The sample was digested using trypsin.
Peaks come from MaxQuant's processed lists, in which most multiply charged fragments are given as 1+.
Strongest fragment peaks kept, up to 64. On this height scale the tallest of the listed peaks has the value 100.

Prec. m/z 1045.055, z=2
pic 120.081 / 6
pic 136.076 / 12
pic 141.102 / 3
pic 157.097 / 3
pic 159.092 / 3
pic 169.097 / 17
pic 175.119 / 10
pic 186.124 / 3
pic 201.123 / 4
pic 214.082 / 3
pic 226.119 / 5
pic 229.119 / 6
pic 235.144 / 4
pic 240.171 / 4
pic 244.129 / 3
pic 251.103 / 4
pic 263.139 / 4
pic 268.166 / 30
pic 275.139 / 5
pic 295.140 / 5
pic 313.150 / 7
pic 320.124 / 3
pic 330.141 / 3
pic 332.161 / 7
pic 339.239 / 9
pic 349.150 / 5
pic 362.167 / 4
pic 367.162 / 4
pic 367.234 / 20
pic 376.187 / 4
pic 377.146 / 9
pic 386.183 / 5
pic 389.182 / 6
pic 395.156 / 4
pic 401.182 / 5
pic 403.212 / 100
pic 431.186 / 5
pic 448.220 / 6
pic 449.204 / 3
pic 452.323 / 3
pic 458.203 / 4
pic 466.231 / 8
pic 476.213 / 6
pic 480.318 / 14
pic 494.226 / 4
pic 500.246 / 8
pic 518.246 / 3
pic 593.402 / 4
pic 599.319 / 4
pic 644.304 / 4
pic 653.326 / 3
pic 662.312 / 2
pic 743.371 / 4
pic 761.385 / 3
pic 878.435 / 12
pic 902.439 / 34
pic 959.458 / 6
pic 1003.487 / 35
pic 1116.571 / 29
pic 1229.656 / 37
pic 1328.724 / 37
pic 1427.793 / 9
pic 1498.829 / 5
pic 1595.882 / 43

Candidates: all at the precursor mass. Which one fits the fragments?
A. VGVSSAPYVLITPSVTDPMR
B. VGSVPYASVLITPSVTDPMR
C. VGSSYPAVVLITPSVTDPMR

C - VGSSYPAVVLITPSVTDPMR. Per candidate, the matched b and y ions number 10 for A, 11 for B and 15 for C.

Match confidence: 99%
Identified fragments: {"y3": 403.212, "y15": 1595.882, "y11": 1229.656, "y12": 1328.724, "y9": 1003.487, "y8": 902.439, "internal-PAV": 268.166, "y10": 1116.571, "internal-PAVV": 367.234, "internal-PA": 169.097, "internal-PAVVL": 480.318, "immonium Y": 136.076, "y1": 175.119, "y13": 1427.793, "a5": 466.231, "internal-YPA": 332.161, "b4-H2O": 313.150, "b5-H2O": 476.213, "y14": 1498.829, "b3-H2O": 226.119, "y3-NH3": 386.183, "internal-VT": 201.123, "b8-H2O": 743.371, "internal-PAVVLI": 593.402, "b7-H2O": 644.304, "internal-GSSY": 395.156, "b5": 494.226, "internal-SY": 251.103, "b2": 157.097, "internal-PA-CO": 141.102, "b8": 761.385, "b3": 244.129, "b7": 662.312}